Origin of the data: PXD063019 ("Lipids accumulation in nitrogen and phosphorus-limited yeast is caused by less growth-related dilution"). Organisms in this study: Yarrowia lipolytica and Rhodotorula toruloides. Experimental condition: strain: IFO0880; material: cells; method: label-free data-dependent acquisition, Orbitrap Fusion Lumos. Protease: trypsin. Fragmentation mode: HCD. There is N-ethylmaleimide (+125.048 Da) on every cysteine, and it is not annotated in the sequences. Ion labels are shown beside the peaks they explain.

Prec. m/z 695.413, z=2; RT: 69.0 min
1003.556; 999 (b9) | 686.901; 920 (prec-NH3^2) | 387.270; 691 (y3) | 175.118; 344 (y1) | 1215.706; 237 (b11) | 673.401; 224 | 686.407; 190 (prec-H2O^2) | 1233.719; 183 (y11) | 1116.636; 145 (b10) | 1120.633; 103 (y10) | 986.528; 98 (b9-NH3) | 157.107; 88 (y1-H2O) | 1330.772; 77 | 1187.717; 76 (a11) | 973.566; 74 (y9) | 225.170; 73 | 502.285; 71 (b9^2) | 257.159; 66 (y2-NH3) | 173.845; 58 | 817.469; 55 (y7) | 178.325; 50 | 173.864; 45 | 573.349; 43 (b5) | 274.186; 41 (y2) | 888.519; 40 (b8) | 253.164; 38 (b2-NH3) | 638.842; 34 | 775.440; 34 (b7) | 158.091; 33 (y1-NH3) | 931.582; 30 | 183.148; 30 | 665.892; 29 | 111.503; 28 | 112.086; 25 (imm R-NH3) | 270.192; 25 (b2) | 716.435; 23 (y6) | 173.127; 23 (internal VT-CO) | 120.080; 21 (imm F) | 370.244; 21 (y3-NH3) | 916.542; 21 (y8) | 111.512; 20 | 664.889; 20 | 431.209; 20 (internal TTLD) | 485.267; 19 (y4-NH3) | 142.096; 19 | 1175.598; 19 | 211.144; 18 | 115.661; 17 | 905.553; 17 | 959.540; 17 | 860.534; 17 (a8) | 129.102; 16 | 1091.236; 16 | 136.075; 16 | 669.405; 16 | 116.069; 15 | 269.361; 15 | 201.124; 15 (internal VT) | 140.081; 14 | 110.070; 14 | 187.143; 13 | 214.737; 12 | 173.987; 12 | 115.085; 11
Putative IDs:
1. RLFGVTTLDIVR (prob. 99%)
Calculated mass: 1388.8140 Da
Matched intensity: 83%
Observed mass: 1388.811 Da
Order not shown by the fragments: none